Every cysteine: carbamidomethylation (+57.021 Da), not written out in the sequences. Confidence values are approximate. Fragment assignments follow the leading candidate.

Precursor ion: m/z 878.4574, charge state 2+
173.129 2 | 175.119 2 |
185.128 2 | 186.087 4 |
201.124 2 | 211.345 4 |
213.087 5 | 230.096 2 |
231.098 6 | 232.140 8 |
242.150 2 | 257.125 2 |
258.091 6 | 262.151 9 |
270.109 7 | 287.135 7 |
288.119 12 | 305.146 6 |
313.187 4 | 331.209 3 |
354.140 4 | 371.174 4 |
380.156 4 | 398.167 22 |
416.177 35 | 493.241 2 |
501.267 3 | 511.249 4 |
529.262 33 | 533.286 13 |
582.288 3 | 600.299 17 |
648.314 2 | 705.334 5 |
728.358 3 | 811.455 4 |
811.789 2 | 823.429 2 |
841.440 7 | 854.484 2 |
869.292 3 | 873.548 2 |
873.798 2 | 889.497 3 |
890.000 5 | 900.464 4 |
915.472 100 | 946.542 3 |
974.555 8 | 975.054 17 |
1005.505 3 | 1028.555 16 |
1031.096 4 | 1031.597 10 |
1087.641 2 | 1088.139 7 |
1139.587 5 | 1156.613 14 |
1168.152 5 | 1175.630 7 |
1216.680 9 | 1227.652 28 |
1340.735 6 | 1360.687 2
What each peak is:
y1: 175.119
IA internal: 185.128
GQ internal: 186.087
b2-18: 213.087
b2: 231.098
y2: 232.140
QI internal: 242.150
b3-18: 270.109
TGQ internal: 287.135
b3: 288.119
QIA internal: 313.187
y3: 331.209
b4-18: 398.167
b4: 416.177
a5: 501.267
b5-18: 511.249
b5: 529.262
y5: 533.286
b6-18: 582.288
b6: 600.299
y6: 648.314
y7: 705.334
b7: 728.358
b8-18: 823.429
b8: 841.440
y9: 915.472
y10: 1028.555
y11-17: 1139.587
y11: 1156.613
y12: 1227.652
y13: 1340.735
Best hit: (fo)-TTGQIAQIPIGDAMVGR
Confidence: 55%
Not ruled out: T(fo)TGQIAQIPIGDAMVGR (prob. 15%); TT(fo)GQIAQIPIGDAMVGR (prob. 15%)
Species: Synechocystis sp.

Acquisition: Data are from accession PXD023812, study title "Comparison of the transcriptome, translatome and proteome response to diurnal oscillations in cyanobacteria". The sample under study is from Synechocystis sp. PCC 6803 substr. GT-I. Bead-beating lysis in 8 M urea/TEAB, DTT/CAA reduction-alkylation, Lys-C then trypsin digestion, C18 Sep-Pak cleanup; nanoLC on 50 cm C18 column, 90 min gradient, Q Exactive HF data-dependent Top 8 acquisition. Sample details: strain: PCC 6803 substrain GT-I; material: cells; medium: BG-11; setting: turbidostat photobioreactor, artificial day-night light regime, 7% CO2. Protein digestion was performed with trypsin. Peptides were fragmented with HCD and the spectra were recorded on Q Exactive HF.